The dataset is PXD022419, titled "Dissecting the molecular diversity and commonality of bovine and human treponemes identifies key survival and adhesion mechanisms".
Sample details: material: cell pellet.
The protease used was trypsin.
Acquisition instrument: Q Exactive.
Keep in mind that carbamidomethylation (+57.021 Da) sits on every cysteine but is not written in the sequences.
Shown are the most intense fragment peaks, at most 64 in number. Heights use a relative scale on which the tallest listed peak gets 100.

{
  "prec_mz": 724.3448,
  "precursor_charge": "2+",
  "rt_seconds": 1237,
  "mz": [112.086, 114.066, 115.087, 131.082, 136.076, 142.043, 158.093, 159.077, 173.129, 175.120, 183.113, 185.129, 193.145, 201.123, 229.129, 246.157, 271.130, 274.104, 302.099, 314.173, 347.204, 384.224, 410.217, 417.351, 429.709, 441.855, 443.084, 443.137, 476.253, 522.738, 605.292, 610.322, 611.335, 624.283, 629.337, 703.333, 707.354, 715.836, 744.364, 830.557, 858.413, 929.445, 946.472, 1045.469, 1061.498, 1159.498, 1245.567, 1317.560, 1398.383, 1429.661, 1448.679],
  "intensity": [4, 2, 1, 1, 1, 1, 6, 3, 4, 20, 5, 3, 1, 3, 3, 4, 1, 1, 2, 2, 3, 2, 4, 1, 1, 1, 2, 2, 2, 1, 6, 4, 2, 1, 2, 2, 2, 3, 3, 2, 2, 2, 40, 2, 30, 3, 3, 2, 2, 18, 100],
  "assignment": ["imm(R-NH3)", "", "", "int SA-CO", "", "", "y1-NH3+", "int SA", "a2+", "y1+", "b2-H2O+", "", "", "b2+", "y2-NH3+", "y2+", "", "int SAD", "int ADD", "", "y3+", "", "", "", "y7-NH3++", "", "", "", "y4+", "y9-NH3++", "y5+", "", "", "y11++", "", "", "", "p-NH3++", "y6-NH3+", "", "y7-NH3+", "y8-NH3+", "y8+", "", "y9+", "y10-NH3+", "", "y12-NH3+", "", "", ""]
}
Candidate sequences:
* LSADDANREETAR - 99%
Error: +3.6 ppm
Matched intensity: 49%
Bond coverage: 8 of 12
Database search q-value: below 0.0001
From protein: Glutamyl-tRNA(Gln) amidotransferase subunit C (gatC, A0A0B7GSW9)
Residues: 20-32
Observed mass: 1446.675 Da